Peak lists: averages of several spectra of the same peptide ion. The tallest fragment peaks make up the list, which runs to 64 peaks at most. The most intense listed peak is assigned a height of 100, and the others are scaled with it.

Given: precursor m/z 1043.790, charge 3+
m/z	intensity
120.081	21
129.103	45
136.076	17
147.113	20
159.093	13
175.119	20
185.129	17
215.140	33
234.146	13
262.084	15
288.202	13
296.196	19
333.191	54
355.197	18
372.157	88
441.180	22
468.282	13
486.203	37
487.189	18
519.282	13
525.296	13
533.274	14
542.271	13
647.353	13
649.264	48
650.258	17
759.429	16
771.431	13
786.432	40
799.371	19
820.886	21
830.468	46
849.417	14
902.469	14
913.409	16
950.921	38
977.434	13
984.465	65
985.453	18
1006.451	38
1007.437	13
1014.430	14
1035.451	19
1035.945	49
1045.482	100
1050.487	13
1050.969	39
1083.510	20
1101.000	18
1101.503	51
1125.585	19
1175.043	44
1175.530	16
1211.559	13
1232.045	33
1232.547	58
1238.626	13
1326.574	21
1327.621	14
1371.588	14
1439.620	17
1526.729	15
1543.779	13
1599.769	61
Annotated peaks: 147.113 = y1 +K, 333.191 = y2 +W, 533.274 = y4 +AE, 799.371 = y6 +HE, 913.409 = y7 +N, 984.465 = y8 +A, 1083.510 = y9 +V, 542.271 = y9(2+), 1211.559 = y10 +Q, 1326.574 = y11 +D, 1526.729 = y13 +SL, 820.886 = y14(2+) +N, 950.921 = y16(2+) +ME, 1050.487 = y18(2+) +AQ, 1101.000 = y19(2+) +T, 1232.045 = y21(2+) +DF, 129.103 = y1-18, 1006.451 = y17-17(2+), 372.157 = b3-18, 486.203 = b4-18, 487.189 = b4-17, 649.264 = b5-18, 650.258 = b5-17, 215.140 = a2, 262.084 = int M(ox)N, 120.081 = imm F, 136.076 = imm Y, 159.093 = imm W, 985.453 = y8 13C, 1232.547 = y21(2+) 13C
Sequences that fit:
* ELM(ox)NYDFTAQMENSLDQVANHEAEWK 0.99
Modifications: oxidation on M3 | Calculated monoisotopic mass: 3128.3492 Da | Share of listed intensity explained: 51% | Protein match: DNA topoisomerase 1 (topA, P06612) | Residues: 536-561 | Organism: Escherichia coli

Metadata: The specimen is from Escherichia coli. Ion dissociation was performed by HCD.